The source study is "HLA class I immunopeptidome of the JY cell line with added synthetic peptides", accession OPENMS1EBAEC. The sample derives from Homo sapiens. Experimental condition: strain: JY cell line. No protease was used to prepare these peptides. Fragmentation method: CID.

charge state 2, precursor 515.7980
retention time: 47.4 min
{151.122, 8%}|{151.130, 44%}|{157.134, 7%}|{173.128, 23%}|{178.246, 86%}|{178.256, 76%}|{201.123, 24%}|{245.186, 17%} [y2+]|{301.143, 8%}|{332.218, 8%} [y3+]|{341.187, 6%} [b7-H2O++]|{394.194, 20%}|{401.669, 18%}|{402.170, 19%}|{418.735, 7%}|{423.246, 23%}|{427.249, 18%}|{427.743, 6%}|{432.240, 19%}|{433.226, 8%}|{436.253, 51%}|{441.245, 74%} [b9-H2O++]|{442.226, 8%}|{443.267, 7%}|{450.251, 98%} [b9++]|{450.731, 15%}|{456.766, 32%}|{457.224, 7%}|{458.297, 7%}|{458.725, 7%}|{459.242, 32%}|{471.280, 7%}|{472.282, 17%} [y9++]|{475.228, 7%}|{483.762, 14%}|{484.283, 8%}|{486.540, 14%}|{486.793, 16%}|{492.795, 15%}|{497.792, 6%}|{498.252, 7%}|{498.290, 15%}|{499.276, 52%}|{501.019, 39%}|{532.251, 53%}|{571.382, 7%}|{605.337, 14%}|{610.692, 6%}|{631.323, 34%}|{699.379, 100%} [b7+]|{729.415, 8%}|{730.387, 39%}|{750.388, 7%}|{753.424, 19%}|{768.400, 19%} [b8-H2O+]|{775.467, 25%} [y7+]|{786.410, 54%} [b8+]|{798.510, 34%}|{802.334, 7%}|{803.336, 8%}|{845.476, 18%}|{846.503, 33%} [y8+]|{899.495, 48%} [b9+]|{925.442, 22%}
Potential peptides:
1) SPASRSISLL (99%)
Monoisotopic mass: 1029.5819 Da
Precursor error: -0.4 ppm
Bonds covered: 6 of 9
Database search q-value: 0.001
Protein's organism: Homo sapiens
Measured neutral mass: 1029.581 Da
Order not fixed by the main ion series: S4-I7